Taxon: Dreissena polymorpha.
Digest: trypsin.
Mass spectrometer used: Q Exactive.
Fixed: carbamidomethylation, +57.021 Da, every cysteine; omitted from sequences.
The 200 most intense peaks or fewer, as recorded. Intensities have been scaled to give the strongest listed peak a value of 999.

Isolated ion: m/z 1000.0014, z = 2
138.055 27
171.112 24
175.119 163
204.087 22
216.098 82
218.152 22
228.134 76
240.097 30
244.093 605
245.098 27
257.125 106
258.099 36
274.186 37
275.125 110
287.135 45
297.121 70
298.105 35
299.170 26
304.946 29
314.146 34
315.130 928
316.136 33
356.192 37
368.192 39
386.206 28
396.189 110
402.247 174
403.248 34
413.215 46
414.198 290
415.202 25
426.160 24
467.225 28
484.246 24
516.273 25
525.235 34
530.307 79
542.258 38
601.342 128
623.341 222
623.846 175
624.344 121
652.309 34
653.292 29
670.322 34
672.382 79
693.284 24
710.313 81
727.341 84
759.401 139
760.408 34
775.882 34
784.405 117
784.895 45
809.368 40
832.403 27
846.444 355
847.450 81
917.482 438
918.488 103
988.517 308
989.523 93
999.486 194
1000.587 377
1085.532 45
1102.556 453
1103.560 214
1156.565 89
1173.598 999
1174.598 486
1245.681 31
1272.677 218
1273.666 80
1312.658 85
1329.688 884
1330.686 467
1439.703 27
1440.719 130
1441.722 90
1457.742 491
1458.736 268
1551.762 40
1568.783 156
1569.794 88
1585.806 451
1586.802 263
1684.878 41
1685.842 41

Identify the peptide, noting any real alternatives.
NEAVQQGVANAASSAAQGAVR, firm

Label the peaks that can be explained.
[(171.112, "int. AV"), (175.119, "y1"), (216.098, "a2"), (228.134, "int. VQ"), (244.093, "b2"), (245.098, "b2 isotope"), (257.125, "int. QQ"), (274.186, "y2"), (287.135, "a3"), (297.121, "b3-H2O"), (298.105, "b3-NH3"), (299.170, "int. AVQ"), (314.146, "int. QQG"), (315.130, "b3"), (316.136, "b3 isotope"), (356.192, "int. VQQ"), (386.206, "a4"), (396.189, "b4-H2O"), (402.247, "y4"), (403.248, "y4 isotope"), (413.215, "int. VQQG"), (414.198, "b4"), (415.202, "b4 isotope"), (525.235, "b5-NH3"), (530.307, "y5"), (542.258, "b5"), (601.342, "y6"), (652.309, "b6-H2O"), (653.292, "b6-NH3"), (670.322, "b6"), (672.382, "y7"), (710.313, "b7-NH3"), (727.341, "b7"), (784.405, "y17-H2O++"), (784.895, "y17-NH3++"), (846.444, "y9"), (847.450, "y9 isotope"), (917.482, "y10"), (918.488, "y10 isotope"), (988.517, "y11"), (989.523, "y11 isotope"), (1085.532, "y12-NH3"), (1102.556, "y12"), (1103.560, "y12 isotope"), (1156.565, "y13-NH3"), (1173.598, "y13"), (1174.598, "y13 isotope"), (1272.677, "y14"), (1312.658, "y15-NH3"), (1329.688, "y15"), (1330.686, "y15 isotope"), (1440.719, "y16-NH3"), (1441.722, "y16-NH3 isotope"), (1457.742, "y16"), (1458.736, "y16 isotope"), (1568.783, "y17-NH3"), (1569.794, "y17-NH3 isotope"), (1585.806, "y17"), (1586.802, "y17 isotope"), (1684.878, "y18")]